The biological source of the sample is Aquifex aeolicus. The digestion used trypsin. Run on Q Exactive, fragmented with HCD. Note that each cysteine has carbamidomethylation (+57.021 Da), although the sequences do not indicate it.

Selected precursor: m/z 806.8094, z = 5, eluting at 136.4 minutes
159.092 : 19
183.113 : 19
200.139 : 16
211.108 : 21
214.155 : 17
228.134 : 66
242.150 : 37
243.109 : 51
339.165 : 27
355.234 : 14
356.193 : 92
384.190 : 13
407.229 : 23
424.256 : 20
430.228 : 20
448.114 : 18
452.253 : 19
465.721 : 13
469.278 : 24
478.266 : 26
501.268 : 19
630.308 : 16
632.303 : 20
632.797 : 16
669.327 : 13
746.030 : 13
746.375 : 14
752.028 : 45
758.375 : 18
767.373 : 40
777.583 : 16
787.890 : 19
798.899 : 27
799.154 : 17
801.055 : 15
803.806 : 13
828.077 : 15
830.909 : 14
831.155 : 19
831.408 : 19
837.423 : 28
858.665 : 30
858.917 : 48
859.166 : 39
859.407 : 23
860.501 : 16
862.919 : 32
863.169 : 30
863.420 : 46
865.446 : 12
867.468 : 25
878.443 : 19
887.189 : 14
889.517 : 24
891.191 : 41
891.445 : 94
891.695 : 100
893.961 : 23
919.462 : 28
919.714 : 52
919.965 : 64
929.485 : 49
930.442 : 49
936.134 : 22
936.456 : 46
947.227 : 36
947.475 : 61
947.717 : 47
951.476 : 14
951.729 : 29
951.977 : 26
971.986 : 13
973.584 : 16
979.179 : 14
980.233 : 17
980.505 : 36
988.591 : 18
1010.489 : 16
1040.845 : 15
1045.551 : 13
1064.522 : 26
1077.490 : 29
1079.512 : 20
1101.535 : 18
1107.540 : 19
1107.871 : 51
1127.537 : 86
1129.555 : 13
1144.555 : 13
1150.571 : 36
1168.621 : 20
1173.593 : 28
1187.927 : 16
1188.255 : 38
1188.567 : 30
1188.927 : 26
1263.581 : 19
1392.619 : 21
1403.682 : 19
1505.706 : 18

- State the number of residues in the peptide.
  Peptide length = 34 residues.

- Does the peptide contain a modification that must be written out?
  No modification to report.

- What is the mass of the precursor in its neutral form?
  Neutral mass: 4029.011 Da; formula: (m/z − 1.00728) × 5.

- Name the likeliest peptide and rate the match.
  INQLLQEAGEKPLDNIPHTYHILEWFYHEAGPEK 99%

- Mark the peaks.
  imm W = 159.092; a2 = 200.139; b2-NH3 = 211.108; b2 = 228.134; b3-NH3 = 339.165; internal QLL = 355.234; b3 = 356.193; y7++ = 384.190; y4 = 430.228; b4-NH3 = 452.253; y8++ = 465.721; b4 = 469.278; y5 = 501.268; y6 = 630.308; y10++ = 632.303; y18+++ = 752.028; y7 = 767.373; y14++ = 878.443; y8 = 930.442; y23+++ = 936.134; y16++ = 1010.489; y26+++ = 1040.845; y27+++ = 1064.522; y9 = 1077.490; y28+++ = 1107.540; y28+++ iso1 = 1107.871; y18++ = 1127.537; b20-NH3++ = 1129.555; y30+++ = 1187.927; y30+++ iso1 = 1188.255; y10 = 1263.581; y11 = 1392.619; y23++ = 1403.682; y12 = 1505.706

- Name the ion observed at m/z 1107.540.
  m/z 1107.540 represents y28+++, namely the last 28 residues (EAGEKPLDNIPHTYHILEWFYHEAGPEK), charge 3+.

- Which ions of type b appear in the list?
  b2, b3 and b4.

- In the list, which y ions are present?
  y4, y5, y6, y7, y8, y9, y10, y11, y12, y14, y16, y18, y23, y26, y27, y28 and y30.

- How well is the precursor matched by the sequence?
  Calculation gives m/z 806.8085, hence an error of +1.1 ppm.